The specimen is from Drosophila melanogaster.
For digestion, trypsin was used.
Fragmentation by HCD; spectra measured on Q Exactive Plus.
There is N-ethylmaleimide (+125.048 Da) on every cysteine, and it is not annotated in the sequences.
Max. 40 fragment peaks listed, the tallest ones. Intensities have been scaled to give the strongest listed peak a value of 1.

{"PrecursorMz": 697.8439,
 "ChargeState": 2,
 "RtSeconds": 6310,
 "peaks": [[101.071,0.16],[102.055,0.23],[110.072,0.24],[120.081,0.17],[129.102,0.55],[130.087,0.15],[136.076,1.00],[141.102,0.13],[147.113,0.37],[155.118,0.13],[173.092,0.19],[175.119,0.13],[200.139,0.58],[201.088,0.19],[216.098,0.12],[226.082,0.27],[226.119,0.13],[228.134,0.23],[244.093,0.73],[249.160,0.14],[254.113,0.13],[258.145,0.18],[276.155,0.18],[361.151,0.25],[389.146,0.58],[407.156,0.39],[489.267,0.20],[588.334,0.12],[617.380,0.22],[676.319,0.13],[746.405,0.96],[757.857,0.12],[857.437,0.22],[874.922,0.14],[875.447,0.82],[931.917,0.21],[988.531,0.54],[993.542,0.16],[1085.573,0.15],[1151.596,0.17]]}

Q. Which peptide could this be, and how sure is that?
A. ENYLEGTVNVEK
Conf.: very high, 99%

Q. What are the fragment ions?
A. a1 102.055, y1-H2O 129.102, y1-NH3 130.087, Imm-Y 136.076, y1 147.113, a2 216.098, b2-H2O 226.082, b2 244.093, y2-H2O 258.145, y2 276.155, b3-H2O 389.146, b3 407.156, y4 489.267, y5 588.334, y7 746.405, y8-H2O 857.437, y8 875.447, y9 988.531, y10 1151.596